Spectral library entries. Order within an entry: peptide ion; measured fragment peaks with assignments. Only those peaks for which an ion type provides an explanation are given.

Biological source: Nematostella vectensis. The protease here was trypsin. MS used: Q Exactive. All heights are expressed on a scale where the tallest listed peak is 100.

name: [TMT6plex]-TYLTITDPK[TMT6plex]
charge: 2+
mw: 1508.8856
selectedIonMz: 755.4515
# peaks
1179.676 Th, 2 (y8)
1037.567 Th, 35 (b7)
1019.557 Th, 4 (b7-H2O)
1016.620 Th, 2 (y7)
922.542 Th, 4 (b6)
903.532 Th, 3 (y6)
821.494 Th, 6 (b5)
802.484 Th, 2 (y5)
793.500 Th, 2 (a5)
708.410 Th, 14 (b4)
689.401 Th, 4 (y4)
607.363 Th, 13 (b3)
588.353 Th, 2 (y3)
579.368 Th, 3 (a3)
494.279 Th, 13 (b2)
476.269 Th, 2 (b2-H2O)
473.327 Th, 100 (y2)
466.285 Th, 4 (a2)
376.274 Th, 9 (y1)
331.216 Th, 12 (b1)
303.222 Th, 4 (a1)
230.169 Th, 34 (cleaved tag)
136.075 Th, 5 (Imm-Y)
Reliability: 0.99

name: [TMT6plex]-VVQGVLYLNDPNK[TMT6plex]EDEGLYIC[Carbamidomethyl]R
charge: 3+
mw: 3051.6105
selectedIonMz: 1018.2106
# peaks
2497.250 Th, 2 (y19)
2341.153 Th, 3 (y17)
2228.071 Th, 2 (y16)
2143.171 Th, 4 (b15)
2065.005 Th, 2 (y15)
1951.926 Th, 3 (y14)
1837.888 Th, 3 (y13)
1819.873 Th, 19 (y13-H2O)
1722.859 Th, 100 (y12)
1705.838 Th, 5 (y12-NH3)
1511.763 Th, 4 (y10)
1330.750 Th, 18 (b10)
1215.724 Th, 2 (b9)
1154.510 Th, 3 (y9)
1101.683 Th, 4 (b8)
1025.467 Th, 5 (y8)
988.600 Th, 11 (b7)
852.929 Th, 2 (y12-H2O++)
825.536 Th, 21 (b6)
781.398 Th, 11 (y6)
712.452 Th, 23 (b5)
698.400 Th, 2 (internal-PNK[TMT6plex]E)
684.457 Th, 7 (a5)
613.384 Th, 15 (b4)
611.293 Th, 4 (y4)
556.363 Th, 16 (b3)
528.368 Th, 2 (a3)
448.232 Th, 4 (y3)
431.205 Th, 2 (y3-NH3)
428.305 Th, 21 (b2)
400.310 Th, 4 (a2)
335.148 Th, 5 (y2)
329.237 Th, 37 (b1)
318.121 Th, 8 (y2-NH3)
301.242 Th, 20 (a1)
285.154 Th, 5 (internal-VQG)
277.153 Th, 3 (internal-LY)
270.180 Th, 2 (internal-GVL)
249.159 Th, 3 (internal-LY-CO)
230.169 Th, 46 (cleaved tag)
228.133 Th, 3 (internal-VQ)
175.118 Th, 19 (y1)
158.092 Th, 2 (y1-NH3)
136.075 Th, 15 (Imm-Y)
133.042 Th, 2 (Imm-C(cam))
112.087 Th, 3 (Imm-R-NH3)
Reliability: 0.99

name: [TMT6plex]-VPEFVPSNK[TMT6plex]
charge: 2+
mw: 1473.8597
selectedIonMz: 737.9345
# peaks
1146.631 Th, 11 (y8)
702.401 Th, 4 (b4)
674.400 Th, 21 (y4)
490.317 Th, 23 (y2)
376.274 Th, 20 (y1)
329.237 Th, 16 (b1)
301.242 Th, 11 (a1)
230.169 Th, 100 (cleaved tag)
120.080 Th, 9 (Imm-F)
Reliability: 0.98